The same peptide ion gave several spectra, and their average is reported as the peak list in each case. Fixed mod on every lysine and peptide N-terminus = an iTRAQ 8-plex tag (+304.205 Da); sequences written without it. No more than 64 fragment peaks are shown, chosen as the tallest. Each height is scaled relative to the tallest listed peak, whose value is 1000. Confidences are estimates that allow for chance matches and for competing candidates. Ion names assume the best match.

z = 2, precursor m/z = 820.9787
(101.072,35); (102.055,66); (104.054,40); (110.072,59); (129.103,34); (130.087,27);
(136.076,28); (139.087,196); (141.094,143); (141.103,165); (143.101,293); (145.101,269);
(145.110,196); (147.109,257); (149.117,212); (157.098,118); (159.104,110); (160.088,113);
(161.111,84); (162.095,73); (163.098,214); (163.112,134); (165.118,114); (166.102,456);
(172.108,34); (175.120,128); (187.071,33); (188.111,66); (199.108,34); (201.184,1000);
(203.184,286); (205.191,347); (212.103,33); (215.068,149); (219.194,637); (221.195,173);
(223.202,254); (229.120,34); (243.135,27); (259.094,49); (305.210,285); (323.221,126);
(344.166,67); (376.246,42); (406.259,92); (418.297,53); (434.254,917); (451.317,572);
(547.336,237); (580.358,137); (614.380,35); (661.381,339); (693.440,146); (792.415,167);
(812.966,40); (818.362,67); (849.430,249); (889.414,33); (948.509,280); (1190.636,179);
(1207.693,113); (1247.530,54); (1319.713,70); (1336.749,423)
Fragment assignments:
m/z 451.317: y1
m/z 580.358: y2
m/z 693.440: y3
m/z 1207.693: y8
m/z 434.254: b1
m/z 547.336: b2
m/z 661.381: b3
m/z 792.415: b4
m/z 849.430: b5
m/z 948.509: b6
m/z 1190.636: b8
m/z 406.259: a1
m/z 102.055: immonium E
m/z 104.054: immonium M
m/z 305.210: cleaved tag
Peptide call: ELNMGVLEK
Reliability: 99%
Other contenders: nothing close
Modifications: only the fixed ones | Chemical formula: C58[13C]14H125N17[15N]2O21S | Monoisotopic mass: 1639.9429 Da | Intensity explained: 33% | Bond coverage: 8 of 8 | Protein: Probable phosphoglycerate mutase GpmB (gpmB, P0A7A2) | Position in protein: 82-90 | Species: Escherichia coli | Order not shown by the fragments: none

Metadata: The sample was obtained from Escherichia coli. Tandem mass spectra were obtained by HCD.